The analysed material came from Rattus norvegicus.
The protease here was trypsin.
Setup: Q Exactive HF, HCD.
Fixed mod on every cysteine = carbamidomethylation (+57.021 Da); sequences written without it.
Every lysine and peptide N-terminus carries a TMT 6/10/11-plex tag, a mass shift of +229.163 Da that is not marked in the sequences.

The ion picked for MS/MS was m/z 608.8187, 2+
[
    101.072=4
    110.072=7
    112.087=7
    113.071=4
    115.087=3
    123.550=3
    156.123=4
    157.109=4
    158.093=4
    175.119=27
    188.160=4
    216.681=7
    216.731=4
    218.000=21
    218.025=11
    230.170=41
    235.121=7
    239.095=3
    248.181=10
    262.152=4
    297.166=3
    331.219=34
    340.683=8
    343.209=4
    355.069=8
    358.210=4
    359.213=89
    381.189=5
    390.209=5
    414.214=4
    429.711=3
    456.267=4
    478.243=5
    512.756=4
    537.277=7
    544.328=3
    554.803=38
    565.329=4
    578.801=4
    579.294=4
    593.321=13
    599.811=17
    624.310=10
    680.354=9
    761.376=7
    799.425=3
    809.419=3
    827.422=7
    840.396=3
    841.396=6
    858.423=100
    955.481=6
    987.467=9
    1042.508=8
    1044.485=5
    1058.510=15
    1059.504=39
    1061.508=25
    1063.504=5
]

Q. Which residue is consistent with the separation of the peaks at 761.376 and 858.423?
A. A gap of 97.047 fits proline (P), residue mass 97.053.

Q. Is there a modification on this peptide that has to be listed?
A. No, nothing to report.

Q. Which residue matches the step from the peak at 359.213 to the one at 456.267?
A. The residue mass of proline (P) is 97.053, which matches the gap of 97.054.

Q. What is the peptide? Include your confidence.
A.
1) EPHSFQSR, 99%

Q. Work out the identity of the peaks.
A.
ion	m/z
Q immonium	101.072
H immonium	110.072
R-NH3 immonium	112.087
y1-H2O	157.109
y1-NH3	158.093
y1	175.119
intact tag	230.170
internal PH	235.121
y2	262.152
a1	331.219
b4++	340.683
b1	359.213
y6++	381.189
y3	390.209
b5++	414.214
y7++	429.711
b2	456.267
b6++	478.243
b7-H2O++	512.756
y4	537.277
a3	565.329
b3	593.321
p-H2O++	599.811
y5	624.310
b4	680.354
y6	761.376
a5	799.425
b5-H2O	809.419
b5	827.422
y7-H2O	840.396
y7-NH3	841.396
y7	858.423
b6	955.481
b7	1042.508